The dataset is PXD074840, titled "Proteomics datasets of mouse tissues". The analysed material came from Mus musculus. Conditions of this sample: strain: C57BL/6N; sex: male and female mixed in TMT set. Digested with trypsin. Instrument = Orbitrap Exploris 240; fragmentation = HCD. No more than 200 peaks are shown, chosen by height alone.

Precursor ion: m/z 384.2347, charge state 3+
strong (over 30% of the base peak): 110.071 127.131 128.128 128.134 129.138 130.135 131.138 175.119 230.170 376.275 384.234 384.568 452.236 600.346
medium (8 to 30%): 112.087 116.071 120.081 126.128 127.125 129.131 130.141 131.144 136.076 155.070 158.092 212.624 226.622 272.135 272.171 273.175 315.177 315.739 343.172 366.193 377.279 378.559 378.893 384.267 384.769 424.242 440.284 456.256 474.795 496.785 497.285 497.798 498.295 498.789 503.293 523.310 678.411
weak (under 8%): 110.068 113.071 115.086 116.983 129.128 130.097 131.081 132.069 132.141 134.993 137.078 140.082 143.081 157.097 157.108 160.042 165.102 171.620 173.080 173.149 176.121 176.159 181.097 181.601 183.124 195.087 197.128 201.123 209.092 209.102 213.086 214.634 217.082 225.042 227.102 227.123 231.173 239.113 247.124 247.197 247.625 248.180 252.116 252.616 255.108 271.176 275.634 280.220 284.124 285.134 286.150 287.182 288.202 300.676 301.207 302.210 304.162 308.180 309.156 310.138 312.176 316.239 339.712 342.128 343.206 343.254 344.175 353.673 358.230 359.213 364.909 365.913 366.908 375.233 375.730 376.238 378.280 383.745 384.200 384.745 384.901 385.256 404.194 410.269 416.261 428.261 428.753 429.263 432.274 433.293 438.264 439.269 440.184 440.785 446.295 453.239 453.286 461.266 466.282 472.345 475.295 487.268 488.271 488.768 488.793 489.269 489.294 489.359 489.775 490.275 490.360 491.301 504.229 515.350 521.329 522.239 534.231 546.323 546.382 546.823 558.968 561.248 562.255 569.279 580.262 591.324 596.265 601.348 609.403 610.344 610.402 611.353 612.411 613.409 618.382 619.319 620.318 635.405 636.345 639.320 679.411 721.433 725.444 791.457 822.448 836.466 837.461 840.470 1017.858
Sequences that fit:
- RDAIYK[TMT6plex]R | 99%
Elemental formula: C48[13C]4H88N15[15N]O13
Share of listed intensity explained: 50%
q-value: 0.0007
Peak identities: 384.234 = parent 3+; 175.119 = y1; 230.170 = tag ion; 131.138 = reporter; 127.131 = reporter; 130.135 = reporter; 384.568 = parent 3+ M+1; 129.138 = reporter; 128.134 = reporter; 128.128 = reporter; 129.131 = reporter; 130.141 = reporter; 136.076 = imm(Y); 131.144 = reporter; 127.125 = reporter; 126.128 = reporter; 112.087 = imm(R-NH3); 497.798 = y6 2+; 440.284 = y5 2+; 378.559 = parent-NH3 3+; 315.177 = a3; 456.256 = b4; 343.172 = b3; 158.092 = y1-NH3; 378.893 = parent-NH3 3+ M+1; 498.295 = y6 2+ M+1; 272.135 = b2; 678.411 = y3-NH3; 515.350 = y2-NH3; 619.319 = b5; 440.785 = y5 2+ M+1; 488.793 = b6 2+; 428.261 = a4; 231.173 = tag ion M+1; 255.108 = b2-NH3; 384.901 = parent 3+ M+2; 489.294 = b6 2+ M+1; 157.108 = y1-H2O; 591.324 = a5; 344.175 = b3 M+1; 176.121 = y1 M+1; 679.411 = y3-NH3 M+1; 429.263 = a4 M+1; 620.318 = b5 M+1; 129.128 = reporter; 339.712 = y3-NH3 2+; 137.078 = imm(Y) M+1; 132.141 = reporter M+1